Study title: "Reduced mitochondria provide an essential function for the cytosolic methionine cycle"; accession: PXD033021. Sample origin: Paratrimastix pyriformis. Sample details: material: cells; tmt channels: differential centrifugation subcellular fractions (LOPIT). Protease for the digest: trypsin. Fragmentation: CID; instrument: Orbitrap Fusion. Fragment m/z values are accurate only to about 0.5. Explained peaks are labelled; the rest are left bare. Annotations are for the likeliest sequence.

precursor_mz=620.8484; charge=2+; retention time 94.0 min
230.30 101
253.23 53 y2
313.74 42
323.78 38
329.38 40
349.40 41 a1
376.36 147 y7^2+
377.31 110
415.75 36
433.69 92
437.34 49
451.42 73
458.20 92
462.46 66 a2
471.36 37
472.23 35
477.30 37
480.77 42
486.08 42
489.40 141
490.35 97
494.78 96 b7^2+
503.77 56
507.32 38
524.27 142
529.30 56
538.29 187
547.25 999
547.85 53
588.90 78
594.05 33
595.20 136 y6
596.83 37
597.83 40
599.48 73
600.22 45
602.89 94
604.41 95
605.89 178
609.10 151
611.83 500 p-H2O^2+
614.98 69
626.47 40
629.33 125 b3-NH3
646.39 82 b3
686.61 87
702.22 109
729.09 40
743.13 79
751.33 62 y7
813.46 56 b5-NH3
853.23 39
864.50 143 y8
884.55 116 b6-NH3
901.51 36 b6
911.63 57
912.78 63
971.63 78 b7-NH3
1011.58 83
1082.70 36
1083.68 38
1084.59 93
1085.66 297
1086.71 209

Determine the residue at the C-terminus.
Residue: phenylalanine (F).

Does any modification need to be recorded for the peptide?
Yes. To report: a TMT 6/10/11-plex tag on the N-terminus.

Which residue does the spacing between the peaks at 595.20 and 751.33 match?
The peaks are 156.13 apart, matching arginine (R) with residue mass 156.10.

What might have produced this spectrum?
[+229.1629]-FLRPSASSF
ID confidence: very high, 99%

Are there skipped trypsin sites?
There are none.

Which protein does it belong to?
Heterogeneous nuclear ribonucleoprotein L (PAPYR_4141, A0ABQ8UKL2), residues 416 to 424.

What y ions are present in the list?
y2, y6, y7 and y8.